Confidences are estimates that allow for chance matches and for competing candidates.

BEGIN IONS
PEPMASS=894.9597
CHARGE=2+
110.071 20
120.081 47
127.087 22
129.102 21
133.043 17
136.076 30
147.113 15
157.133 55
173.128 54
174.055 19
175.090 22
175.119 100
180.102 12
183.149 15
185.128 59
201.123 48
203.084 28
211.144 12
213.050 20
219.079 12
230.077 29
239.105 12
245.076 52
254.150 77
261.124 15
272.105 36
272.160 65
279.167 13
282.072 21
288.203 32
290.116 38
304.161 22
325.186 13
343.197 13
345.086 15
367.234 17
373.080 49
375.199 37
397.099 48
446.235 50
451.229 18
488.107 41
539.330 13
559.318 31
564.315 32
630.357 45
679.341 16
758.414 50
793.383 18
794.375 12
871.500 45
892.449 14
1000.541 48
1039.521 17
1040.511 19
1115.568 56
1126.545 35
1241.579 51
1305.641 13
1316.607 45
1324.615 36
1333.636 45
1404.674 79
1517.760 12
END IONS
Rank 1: ALSLAW[Dioxidation]DELQALAAER
How sure: 0.90
Not ruled out: none in contention
Mods: dioxidation on W6; Formula: C78H125N21O27; Calculated monoisotopic mass: 1787.9054 Da; Mass error: -0.3 ppm; Bond coverage: 14 of 15; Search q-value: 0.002; From protein: Spectrin alpha chain isoform X1 (LOC118262349, A0A9R0DVP7); Position in protein: 1820-1835
Peak labels:
175.119: y_1+
304.161: y_2+
375.199: y_3+
446.235: y_4+
559.318: y_5+
630.357: y_6+
758.414: y_7+
871.500: y_8+
1000.541: y_9+
1115.568: y_10+
1333.636: y_11+
1404.674: y_12+
1517.760: y_13+
185.128: b_2+
272.160: b_3+
1316.607: y_11-NH3+
254.150: b_3-H2O+
367.234: b_4-H2O+
157.133: a_2+
173.128: int. LS-CO
201.123: int. LS
245.076: int. DE
290.116: int. AW[Dioxidation]

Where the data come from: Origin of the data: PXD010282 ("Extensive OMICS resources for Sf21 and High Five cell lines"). The study covers Spodoptera frugiperda and Trichoplusia ni. Conditions of this sample: strain: Sf21; material: cells; extract: tryptic peptides, high pH reversed-phase prefractionated; method: MaxQuant Andromeda peak list, HCD FTMS. The peptides result from digestion with trypsin. The peak lists were processed by MaxQuant, which moves fragments of known charge to their 1+ m/z.